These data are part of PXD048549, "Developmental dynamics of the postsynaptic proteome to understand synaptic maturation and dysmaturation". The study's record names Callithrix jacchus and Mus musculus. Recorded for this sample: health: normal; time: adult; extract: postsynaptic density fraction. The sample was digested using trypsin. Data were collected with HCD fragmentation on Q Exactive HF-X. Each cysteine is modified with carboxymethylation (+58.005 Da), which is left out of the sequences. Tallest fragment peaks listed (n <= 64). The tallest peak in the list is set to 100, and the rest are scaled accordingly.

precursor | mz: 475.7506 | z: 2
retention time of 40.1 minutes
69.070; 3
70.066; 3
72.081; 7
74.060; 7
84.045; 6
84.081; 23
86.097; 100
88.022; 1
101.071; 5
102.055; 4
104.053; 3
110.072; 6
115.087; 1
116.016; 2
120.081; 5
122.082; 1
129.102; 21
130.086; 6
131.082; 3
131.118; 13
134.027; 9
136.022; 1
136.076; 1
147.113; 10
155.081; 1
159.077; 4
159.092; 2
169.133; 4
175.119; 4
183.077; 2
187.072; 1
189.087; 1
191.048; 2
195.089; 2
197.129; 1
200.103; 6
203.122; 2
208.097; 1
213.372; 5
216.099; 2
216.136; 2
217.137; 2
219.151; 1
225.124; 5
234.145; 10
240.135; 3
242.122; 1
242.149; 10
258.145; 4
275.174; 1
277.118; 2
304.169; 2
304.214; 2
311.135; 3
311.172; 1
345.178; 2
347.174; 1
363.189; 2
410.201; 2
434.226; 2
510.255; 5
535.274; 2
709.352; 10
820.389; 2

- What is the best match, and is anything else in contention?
  IQAQFESK
How sure: confident, 99%
Lower-ranked matches: -

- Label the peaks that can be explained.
  y1 (147.113); y2 (234.145); y3 (363.189); y4 (510.255); y6 (709.352); b2 (242.149); y1-H2O (129.102); y1-NH3 (130.086); y2-H2O (216.136); y3-H2O (345.178); y7-NH3 (820.389); y7-H2O++ (410.201); b2-NH3 (225.124); internal QA (200.103); internal FE (277.118); internal AQF (347.174); imm E-H2O (84.045); imm K-NH3 (84.081); imm L/I (86.097); imm Q (101.071); imm E (102.055); imm F (120.081)